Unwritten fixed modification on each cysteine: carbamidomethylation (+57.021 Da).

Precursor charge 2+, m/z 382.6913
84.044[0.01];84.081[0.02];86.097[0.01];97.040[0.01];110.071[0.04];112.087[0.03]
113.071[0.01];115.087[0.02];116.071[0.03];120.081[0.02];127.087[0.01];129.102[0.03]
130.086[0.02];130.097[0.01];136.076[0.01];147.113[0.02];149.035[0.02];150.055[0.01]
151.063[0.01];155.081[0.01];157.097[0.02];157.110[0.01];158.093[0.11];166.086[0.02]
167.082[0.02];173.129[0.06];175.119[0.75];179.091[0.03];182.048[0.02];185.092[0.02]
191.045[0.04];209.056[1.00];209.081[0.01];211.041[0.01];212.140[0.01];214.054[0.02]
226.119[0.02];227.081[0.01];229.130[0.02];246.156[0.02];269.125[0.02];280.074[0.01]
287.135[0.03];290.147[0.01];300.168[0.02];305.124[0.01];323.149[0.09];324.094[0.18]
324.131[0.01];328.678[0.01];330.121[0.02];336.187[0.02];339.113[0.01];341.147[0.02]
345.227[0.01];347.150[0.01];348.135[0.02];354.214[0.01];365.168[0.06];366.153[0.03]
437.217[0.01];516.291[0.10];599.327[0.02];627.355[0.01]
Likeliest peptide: TM[Oxidation]GNVAR
How sure: 95%
Close rivals: none
Elemental formula: C29H53N11O11S
Calculated monoisotopic mass: 763.3647 Da
Explained intensity: 32%
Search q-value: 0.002
Protein match: Arylsulfatase I (ARSI, Q5FYB1)
Residues: 254-260
Species: Homo sapiens
Observed mass: 763.368 Da
Fragment assignments:
175.119	y(1)
246.156	y(2)
345.227	y(3)
516.291	y(5)
157.110	y(1)-18
158.093	y(1)-17
229.130	y(2)-17
599.327	y(6)-64
185.092	b(2)-64
112.087	imm(R-17)

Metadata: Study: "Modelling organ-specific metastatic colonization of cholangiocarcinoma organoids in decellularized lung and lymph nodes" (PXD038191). Material from Homo sapiens was analysed. The sample: material: decellularized lung tissue. The protease used was trypsin. Mass spectrometer: Orbitrap Fusion Lumos. Fragmentation method: HCD.